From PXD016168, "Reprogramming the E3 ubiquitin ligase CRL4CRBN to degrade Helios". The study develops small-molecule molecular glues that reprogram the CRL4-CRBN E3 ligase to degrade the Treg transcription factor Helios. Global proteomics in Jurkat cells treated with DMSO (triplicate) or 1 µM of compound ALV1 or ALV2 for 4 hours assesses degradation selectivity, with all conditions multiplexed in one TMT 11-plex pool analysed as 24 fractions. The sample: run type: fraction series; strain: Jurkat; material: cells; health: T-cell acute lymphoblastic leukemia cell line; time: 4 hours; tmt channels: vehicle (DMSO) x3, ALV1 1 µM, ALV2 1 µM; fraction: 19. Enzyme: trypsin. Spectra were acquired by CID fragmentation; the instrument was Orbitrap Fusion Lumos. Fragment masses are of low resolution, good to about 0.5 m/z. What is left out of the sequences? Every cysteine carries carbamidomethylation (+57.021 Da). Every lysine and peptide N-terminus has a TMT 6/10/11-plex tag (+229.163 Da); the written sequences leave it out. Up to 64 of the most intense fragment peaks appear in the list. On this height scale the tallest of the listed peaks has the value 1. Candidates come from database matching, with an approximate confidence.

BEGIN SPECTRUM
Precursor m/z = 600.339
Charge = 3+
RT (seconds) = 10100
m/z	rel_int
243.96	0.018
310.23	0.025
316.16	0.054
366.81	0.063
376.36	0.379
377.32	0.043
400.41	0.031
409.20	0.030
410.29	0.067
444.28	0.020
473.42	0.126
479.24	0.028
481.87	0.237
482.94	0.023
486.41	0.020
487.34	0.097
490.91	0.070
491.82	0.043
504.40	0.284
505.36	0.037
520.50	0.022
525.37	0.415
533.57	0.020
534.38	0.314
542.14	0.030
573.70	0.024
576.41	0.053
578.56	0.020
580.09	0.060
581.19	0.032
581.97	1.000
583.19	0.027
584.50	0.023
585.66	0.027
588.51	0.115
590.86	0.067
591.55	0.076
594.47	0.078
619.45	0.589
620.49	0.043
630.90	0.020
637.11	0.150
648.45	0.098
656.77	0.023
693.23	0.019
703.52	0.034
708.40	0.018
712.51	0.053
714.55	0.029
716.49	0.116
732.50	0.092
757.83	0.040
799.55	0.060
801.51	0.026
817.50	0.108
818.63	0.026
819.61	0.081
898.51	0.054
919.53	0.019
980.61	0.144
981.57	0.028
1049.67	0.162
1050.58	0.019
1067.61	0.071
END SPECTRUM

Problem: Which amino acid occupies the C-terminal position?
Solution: K = lysine.

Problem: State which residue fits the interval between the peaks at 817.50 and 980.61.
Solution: Observed 163.11, residue mass 163.06, matched to tyrosine (Y).

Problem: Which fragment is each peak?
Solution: 376.36 (y1 +K) | 504.40 (y2 +Q) | 619.45 (y3 +D) | 310.23 (y3^2) | 732.50 (y4 +L) | 366.81 (y4^2) | 819.61 (y5 +S) | 410.29 (y5^2) | 716.49 (b4) | 817.50 (b5 +T) | 980.61 (b6 +Y) | 490.91 (b6^2) | 1067.61 (b7 +S) | 534.38 (b7^2) | 648.45 (b9^2 +LD) | 486.41 (y2-18) | 487.34 (y2-17) | 714.55 (y4-18) | 801.51 (y5-18) | 799.55 (b5-18) | 481.87 (b6-18^2) | 1049.67 (b7-18) | 525.37 (b7-18^2) | 581.97 (b8-18^2) | 505.36 (y2 iso1) | 620.49 (y3 iso1) | 818.63 (b5 iso1) | 981.57 (b6 iso1) | 1050.58 (b7-18 iso1)

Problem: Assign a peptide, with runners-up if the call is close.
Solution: FPEITYSLDQK
Reliability: 0.99

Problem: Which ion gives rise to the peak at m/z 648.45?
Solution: m/z 648.45 is b9^2: the first 9 residues (FPEITYSLD), charge 2+.

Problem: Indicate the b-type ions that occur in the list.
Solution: b4, b5, b6, b7 and b9.

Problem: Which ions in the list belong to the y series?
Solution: y1, y2, y3, y4 and y5.

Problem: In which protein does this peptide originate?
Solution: Arylsulfatase K (ARSK, Q6UWY0), residues 456 to 466.